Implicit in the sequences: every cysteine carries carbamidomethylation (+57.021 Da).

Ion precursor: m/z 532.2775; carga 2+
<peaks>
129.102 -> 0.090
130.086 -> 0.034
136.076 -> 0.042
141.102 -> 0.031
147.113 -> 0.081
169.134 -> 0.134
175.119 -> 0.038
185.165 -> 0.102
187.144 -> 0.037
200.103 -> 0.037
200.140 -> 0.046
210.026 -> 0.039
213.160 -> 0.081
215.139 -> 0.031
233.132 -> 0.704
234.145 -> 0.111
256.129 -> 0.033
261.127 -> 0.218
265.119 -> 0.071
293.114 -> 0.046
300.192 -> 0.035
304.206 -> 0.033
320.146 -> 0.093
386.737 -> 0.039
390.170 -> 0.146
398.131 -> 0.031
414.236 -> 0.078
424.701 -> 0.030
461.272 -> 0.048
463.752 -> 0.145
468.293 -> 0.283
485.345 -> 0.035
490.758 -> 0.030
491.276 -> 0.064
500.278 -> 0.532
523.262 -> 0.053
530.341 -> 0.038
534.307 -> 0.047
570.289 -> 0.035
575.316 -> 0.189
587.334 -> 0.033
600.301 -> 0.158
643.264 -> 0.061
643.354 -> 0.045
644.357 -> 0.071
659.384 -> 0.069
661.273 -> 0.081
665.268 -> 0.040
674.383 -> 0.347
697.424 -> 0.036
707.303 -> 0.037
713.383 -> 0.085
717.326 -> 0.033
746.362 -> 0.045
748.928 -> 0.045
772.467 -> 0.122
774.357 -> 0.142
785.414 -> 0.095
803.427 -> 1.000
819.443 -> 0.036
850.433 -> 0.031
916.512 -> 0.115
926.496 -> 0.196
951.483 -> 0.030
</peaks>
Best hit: M(ox)IEVNNLSK (confidence 0.99)
Mods: oxidation on M1
Calculated mass: 1062.5379 Da
Matched intensity: 54%
Cleavages seen: 8 of 8
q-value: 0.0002
Protein match: ABC transporter, ATP-binding protein (cbdbA1289, A0A916KMZ5)
Organism: Dehalococcoides mccartyi
Matched peaks: y1-H2O at 129.10, y1-NH3 at 130.09, y1 at 147.11, a2 at 233.13, y2 at 234.15, b2 at 261.13, b3 at 390.17, y4 at 461.27, precursor-CH4SO^2 at 500.28, y5 at 575.32, y6 at 674.38, b6 at 717.33, y7-H2O at 785.41, y7 at 803.43, y8 at 916.51

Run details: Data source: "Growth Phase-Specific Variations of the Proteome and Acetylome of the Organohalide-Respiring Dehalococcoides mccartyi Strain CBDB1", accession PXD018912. The sample was prepared from Dehalococcoides mccartyi CBDB1. Recorded for this sample: strain: CBDB1; material: cells; medium: carbonate-buffered synthetic medium with acetate, hydrogen and 1,2,3-trichlorobenzene. The digestion used trypsin.